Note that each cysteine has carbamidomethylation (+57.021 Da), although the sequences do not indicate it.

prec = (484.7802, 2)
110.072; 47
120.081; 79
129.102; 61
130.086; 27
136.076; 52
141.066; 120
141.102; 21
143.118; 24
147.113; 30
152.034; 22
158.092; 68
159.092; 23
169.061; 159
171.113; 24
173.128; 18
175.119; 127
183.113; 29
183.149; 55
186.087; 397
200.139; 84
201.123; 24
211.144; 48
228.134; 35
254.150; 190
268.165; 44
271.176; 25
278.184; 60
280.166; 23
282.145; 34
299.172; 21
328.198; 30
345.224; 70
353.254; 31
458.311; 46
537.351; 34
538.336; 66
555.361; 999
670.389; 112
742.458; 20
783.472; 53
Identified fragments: int(LG-CO) (143.118) | a2 (158.092) | b2-NH3 (169.061) | int(LG) (171.113) | y1 (175.119) | int(PL-CO) (183.149) | b2 (186.087) | int(NI-CO) (200.139) | int(PL) (211.144) | int(NI) (228.134) | int(PLG) (268.165) | a3 (271.176) | y5++ (278.184) | b3-NH3 (282.145) | b3 (299.172) | y3-NH3 (328.198) | y3 (345.224) | y4 (458.311) | y5-NH3 (538.336) | y5 (555.361) | y6 (670.389) | y7 (783.472)
Rank 1: ANIDPLGIR
Match confidence: firm, 99%
Modifications: none
Molecular formula: C42H73N13O13
Precursor error: +0.8 ppm
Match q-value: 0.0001
Protein: 2-oxoglutarate dehydrogenase, mitochondrial (tca-7, Q7SC30)
Location: 309-317
Residues whose order the peaks leave open: A1-N2, G7-I8

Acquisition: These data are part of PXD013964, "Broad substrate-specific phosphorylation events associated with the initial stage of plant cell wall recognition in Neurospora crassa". The material is from Neurospora crassa. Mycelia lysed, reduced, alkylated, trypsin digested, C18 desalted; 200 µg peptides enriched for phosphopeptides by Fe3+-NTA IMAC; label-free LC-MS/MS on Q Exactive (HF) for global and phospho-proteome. Conditions of this sample: strain: FGSC 2489; genotype: wild type; medium: Vogel's salts, pre-grown on 2% sucrose; treatment: glucomannodextrins; dose: 2 mM; time: 2 minute. Digestion of the proteins employed trypsin.